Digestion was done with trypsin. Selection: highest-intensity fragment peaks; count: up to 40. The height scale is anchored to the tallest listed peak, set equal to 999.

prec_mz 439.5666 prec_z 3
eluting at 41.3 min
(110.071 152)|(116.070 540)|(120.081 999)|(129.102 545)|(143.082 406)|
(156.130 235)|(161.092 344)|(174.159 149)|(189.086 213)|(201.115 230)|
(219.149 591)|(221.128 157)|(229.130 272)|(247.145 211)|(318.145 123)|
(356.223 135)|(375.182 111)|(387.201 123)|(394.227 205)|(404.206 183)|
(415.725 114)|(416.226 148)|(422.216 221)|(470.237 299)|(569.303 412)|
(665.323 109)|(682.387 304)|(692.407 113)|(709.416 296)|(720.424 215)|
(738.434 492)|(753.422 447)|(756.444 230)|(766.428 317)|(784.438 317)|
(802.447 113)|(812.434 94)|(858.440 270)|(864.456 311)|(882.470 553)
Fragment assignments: y_4 (470.237) | y_5 (569.303) | y_6 (682.387) | y_7 (753.422) | y_8 (882.470) | b_2 (189.086) | y_1-H2O (129.102) | y_8-H2O (864.456) | b_3-H2O (318.145) | a_2 (161.092) | immonium H (110.071) | immonium F (120.081)
What it could be:
- STFVEALVDHAK (99%)
Modified residues: none
Precursor mass error: +0.6 ppm
Bond coverage: 6 of 11
Cleavage: one end was not made by the enzyme
Residues the ladder does not order: S1-T2, F3-V4, D9-K12